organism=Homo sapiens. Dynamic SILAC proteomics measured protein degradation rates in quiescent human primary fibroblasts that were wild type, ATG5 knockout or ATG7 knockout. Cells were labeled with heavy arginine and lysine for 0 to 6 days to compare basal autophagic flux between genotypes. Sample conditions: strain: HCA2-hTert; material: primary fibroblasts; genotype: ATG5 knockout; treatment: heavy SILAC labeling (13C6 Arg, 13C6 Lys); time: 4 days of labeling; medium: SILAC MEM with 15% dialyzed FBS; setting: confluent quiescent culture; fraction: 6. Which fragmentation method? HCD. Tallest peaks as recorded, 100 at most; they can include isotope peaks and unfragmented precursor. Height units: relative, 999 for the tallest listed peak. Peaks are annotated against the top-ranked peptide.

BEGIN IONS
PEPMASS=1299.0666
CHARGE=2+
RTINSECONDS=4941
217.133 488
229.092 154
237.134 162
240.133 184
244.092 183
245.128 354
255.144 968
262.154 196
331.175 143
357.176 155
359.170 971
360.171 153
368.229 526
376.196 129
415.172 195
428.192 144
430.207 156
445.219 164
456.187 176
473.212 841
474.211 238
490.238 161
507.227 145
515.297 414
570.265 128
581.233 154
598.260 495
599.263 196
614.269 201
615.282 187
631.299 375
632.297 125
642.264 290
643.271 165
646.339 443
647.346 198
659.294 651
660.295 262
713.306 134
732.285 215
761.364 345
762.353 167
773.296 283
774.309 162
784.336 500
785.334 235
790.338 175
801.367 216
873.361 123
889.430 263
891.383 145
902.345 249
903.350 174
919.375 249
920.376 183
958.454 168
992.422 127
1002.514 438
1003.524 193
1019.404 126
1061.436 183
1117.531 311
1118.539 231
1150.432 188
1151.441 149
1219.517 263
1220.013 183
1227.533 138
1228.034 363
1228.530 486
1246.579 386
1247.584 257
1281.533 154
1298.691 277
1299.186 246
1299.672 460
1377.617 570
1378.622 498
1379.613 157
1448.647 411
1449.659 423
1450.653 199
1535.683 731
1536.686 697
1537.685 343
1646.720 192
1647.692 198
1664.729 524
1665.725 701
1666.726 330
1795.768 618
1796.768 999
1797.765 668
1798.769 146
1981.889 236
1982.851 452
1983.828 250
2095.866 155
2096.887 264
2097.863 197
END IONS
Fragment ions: int(PF-CO) = 217.133; int(NN) = 229.092; y2-H2O = 237.134; b3 = 240.133; int(QD) = 244.092; int(PF) = 245.128; y2 = 255.144; int(DLQ) = 357.176; int(PFN) = 359.170; int(PFN) M+1 = 360.171; y3 = 368.229; int(NNW) = 415.172; int(APFN) = 430.207; int(PFNN) = 473.212; int(PFNN) M+1 = 474.211; int(DMFI) = 507.227; y4 = 515.297; b6-NH3 = 598.260; b6-NH3 M+1 = 599.263; b6 = 615.282; y5 = 646.339; y5 M+1 = 647.346; int(PFNNW) = 659.294; int(PFNNW) M+1 = 660.295; y6 = 761.364; b7-NH3 = 784.336; b7-NH3 M+1 = 785.334; int(PFNNWM) = 790.338; b7 = 801.367; y7 = 889.430; y8 = 1002.514; y8 M+1 = 1003.524; b9 = 1061.436; y9 = 1117.531; y9 M+1 = 1118.539; b11 = 1219.517; y20^2 = 1227.533; y20^2 M+1 = 1228.034; y20^2 M+2 = 1228.530; y10 = 1246.579; y10 M+1 = 1247.584; y11 = 1377.617; y11 M+1 = 1378.622; y12 = 1448.647; y12 M+1 = 1449.659; y12 M+2 = 1450.653; y13 = 1535.683; y13 M+1 = 1536.686; y13 M+2 = 1537.685; y14-H2O = 1646.720; y14-NH3 = 1647.692; y14 = 1664.729; y14 M+1 = 1665.725; y14 M+2 = 1666.726; y15 = 1795.768; y15 M+1 = 1796.768; y15 M+2 = 1797.765; y15 M+3 = 1798.769; y17 = 2095.866; y17 M+1 = 2096.887
Candidate sequences:
* AAPFNNWMESAMEDLQDMFIVH at M+1 (fairly confident, 90%)
Chemical formula: C115H166N28O35S3 | Monoisotopic mass: 2595.1233 Da | Matched intensity: 74% | Bonds covered: 18 of 21 | Source protein: Alpha-actinin-4 (ACTN4, O43707) | Species: Homo sapiens | Precursor neutral mass: 2596.119 Da (M+1 peak) | Order not shown by the fragments: F4-N5, V21-H22